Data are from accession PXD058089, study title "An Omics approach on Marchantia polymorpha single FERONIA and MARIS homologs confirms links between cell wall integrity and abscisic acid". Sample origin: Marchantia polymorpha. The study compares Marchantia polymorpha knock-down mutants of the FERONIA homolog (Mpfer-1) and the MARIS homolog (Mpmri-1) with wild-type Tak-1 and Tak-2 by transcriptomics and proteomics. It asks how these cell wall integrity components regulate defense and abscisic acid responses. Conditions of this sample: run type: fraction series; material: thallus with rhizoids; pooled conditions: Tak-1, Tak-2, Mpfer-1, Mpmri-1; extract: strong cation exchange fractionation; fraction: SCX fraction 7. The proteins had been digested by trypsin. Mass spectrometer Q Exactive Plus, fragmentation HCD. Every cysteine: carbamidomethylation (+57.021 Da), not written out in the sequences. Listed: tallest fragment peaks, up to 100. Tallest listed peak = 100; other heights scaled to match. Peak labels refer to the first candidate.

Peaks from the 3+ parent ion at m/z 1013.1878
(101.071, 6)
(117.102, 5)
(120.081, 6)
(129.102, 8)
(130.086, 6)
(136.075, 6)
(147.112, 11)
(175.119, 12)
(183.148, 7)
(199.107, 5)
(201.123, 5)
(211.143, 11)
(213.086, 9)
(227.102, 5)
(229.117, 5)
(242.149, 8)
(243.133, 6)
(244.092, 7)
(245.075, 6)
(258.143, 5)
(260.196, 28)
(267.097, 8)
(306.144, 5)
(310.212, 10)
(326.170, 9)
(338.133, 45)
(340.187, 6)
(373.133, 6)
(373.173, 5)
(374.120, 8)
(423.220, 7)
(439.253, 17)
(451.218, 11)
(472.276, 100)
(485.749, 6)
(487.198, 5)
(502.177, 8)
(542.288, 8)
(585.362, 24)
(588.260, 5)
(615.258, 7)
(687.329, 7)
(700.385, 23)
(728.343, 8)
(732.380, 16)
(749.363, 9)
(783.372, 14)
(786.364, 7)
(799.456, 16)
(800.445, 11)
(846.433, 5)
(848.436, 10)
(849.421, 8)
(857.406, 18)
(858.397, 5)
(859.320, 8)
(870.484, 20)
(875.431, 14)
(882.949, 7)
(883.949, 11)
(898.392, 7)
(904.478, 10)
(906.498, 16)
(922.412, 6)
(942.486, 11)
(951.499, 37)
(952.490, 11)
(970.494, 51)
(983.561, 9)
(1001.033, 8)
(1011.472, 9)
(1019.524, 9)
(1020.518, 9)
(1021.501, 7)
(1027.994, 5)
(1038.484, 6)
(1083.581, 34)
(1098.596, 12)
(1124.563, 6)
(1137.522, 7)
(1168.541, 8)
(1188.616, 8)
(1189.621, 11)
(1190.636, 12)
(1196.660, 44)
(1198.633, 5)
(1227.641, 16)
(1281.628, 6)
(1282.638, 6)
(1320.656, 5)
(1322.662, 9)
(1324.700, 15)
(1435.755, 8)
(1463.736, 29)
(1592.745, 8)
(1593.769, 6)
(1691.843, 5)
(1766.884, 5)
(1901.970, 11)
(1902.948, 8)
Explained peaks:
- 147.112: y(1)
- 260.196: y(2)
- 472.276: y(4)
- 585.362: y(5)
- 700.385: y(6)
- 799.456: y(7)
- 870.484: y(8)
- 983.561: y(9)
- 1098.596: y(10)
- 1227.641: y(11)
- 786.364: b(7)
- 857.406: b(8)
- 970.494: b(9)
- 485.749: b(9)++
- 1083.581: b(10)
- 542.288: b(10)++
- 1196.660: b(11)
- 1324.700: b(12)
- 849.421: b(15)++
- 1027.994: b(18)++
- 129.102: y(1)-H2O
- 130.086: y(1)-NH3
- 952.490: b(9)-H2O
- 183.148: int IP-CO
- 201.123: int DL-CO
- 211.143: int IP
- 213.086: int PD
- 229.117: int DL
- 242.149: int IQ
- 243.133: int EL
- 244.092: int NE
- 245.075: int DE
- 326.170: int DIP
- 373.133: int QDE
- 374.120: int DEE
- 439.253: int IPDL
- 487.198: int DEEL
- 502.177: int QDEE
- 101.071: immonium Q
Best hit: TAVDRNEAILIQDEELEDLAVDIPDLK (99%)
Calculated mass: 3036.5503 Da | Error: -2.9 ppm | Share of listed intensity explained: 51% | Measured neutral mass: 3036.542 Da